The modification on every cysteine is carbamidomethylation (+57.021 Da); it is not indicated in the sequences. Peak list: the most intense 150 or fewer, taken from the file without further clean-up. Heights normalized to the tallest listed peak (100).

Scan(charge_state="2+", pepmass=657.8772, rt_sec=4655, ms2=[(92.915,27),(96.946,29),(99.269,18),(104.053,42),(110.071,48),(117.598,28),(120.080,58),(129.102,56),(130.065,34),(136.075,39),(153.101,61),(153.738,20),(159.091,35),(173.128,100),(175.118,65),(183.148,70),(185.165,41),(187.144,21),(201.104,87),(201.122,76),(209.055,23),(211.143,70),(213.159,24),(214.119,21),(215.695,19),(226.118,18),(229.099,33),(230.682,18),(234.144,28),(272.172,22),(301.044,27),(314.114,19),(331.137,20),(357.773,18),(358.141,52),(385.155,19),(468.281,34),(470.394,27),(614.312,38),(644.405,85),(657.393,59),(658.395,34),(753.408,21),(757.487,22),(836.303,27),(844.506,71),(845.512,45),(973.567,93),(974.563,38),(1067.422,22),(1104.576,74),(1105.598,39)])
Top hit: LPMESIALLATR, 0.90
Calculated mass: 1313.7377 Da
Precursor mass error: +1.6 ppm
Intensity explained: 25%
Backbone bonds with an ion: 5 of 11
From protein: Polyamine aminopropyltransferase (speE, A0A0K2GJR7)
Location: 473-484
Identified fragments:
m/z 104.053: immonium M
m/z 175.118: y1
m/z 183.148: a2
m/z 211.143: b2
m/z 358.141: internal PME
m/z 644.405: y6
m/z 757.487: y7
m/z 973.567: y9
m/z 974.563: y9 iso1

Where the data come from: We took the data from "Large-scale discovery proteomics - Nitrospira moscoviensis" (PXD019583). Material from Nitrospira moscoviensis was analysed. Conditions of this sample: run type: fraction series; strain: M-1; genome: NZ_CP011801.1; material: cells; medium: NOB mineral salts medium with nitrite; setting: membrane bioreactor, steady state; extract: soluble protein fraction, high pH reversed-phase fractionated; fraction: high pH fraction 7. enzyme=trypsin. Spectra from Q Exactive.